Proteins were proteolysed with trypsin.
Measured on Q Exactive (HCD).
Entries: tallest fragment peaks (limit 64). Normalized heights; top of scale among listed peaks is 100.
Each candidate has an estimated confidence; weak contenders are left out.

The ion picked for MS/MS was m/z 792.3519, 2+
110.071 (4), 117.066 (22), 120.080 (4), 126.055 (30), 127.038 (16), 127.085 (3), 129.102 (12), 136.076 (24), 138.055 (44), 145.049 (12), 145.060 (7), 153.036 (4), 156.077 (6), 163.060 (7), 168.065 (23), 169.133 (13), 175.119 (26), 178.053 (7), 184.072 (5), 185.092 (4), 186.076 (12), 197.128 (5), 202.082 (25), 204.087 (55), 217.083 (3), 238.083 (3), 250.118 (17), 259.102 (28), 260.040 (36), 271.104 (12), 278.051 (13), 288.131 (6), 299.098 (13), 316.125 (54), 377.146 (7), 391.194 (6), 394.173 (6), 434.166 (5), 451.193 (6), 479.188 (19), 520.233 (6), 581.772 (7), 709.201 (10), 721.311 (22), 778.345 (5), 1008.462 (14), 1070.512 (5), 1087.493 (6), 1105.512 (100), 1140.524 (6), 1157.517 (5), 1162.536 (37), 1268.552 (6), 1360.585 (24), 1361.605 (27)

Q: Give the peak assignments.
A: y1+ +R 175.119, y3+ +TD 391.194, y4+ +E 520.233, y6+ +SN 721.311, y9+ +SSL 1008.462, y10+ +P 1105.512, b1+ +(cam)-S 145.060, b2+ +G 202.082, b3+ +N 316.125, b4+ +Y 479.188, y10-H2O+ 1087.493, b2-H2O+ 184.072, b3-NH3+ 299.098, a1+ 117.066, a3+ 288.131, a4+ 451.193, PS internal 185.092, TD internal 217.083, Y immonium 136.076

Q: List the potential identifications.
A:
- (cam)-SGNYPSSLSNETDR [good, 85%]

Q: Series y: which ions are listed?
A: y1, y3, y4, y6, y9 and y10.

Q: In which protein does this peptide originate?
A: LanC-like protein 2 (LANCL2, Q9NS86), residues 303 to 316.